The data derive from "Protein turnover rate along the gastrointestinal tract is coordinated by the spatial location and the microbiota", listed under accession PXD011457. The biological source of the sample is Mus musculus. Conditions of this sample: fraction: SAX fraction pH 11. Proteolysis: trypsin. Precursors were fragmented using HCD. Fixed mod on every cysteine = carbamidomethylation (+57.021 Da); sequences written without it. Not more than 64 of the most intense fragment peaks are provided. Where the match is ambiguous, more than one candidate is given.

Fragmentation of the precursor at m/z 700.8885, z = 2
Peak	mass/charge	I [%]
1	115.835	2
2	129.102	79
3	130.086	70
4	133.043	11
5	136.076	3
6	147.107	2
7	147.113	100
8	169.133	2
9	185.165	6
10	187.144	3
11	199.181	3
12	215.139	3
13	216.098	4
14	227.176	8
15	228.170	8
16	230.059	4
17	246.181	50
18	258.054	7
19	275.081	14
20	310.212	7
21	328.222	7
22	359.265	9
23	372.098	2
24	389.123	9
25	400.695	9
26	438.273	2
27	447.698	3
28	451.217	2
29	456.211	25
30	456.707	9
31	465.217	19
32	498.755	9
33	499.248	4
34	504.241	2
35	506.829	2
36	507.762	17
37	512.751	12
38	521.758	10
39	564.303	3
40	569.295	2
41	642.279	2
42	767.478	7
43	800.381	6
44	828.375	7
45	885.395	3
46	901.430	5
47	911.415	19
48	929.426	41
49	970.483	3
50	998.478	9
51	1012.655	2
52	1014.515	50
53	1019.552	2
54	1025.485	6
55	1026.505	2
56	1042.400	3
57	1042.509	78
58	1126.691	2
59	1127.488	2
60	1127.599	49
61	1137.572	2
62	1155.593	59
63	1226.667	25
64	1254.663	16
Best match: CNNPRSVTLLVK
Confidence in the match: 0.99
Monoisotopic mass: 1399.7606 Da | Mass error: +1.3 ppm | Bond coverage: 8 of 11 | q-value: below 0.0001 | Taxon: Mus musculus | Residues whose order the peaks leave open: C1-N2, P4-R5, S6-V7
Assignments:
y1-18	129.10
y1-17	130.09
a1	133.04
y1	147.11
internal TL-28	187.14
internal LL-28	199.18
internal TL	215.14
internal LL	227.18
y2-18	228.17
y2	246.18
b2-17	258.05
b2	275.08
y6-17^2+	328.22
y3	359.27
b3-17	372.10
b3	389.12
b8-18^2+	456.21
b8-17^2+	456.71
b8^2+	465.22
y9^2+	506.83
b9-18^2+	512.75
b9^2+	521.76
b10-18^2+	569.30
b5	642.28
a7	800.38
b7	828.38
a8	901.43
b8-18	911.42
b8	929.43
y9	1012.66
a9	1014.52
b9-17	1025.49
b9	1042.51
y10	1126.69
a10	1127.60
b10	1155.59
a11	1226.67
b11	1254.66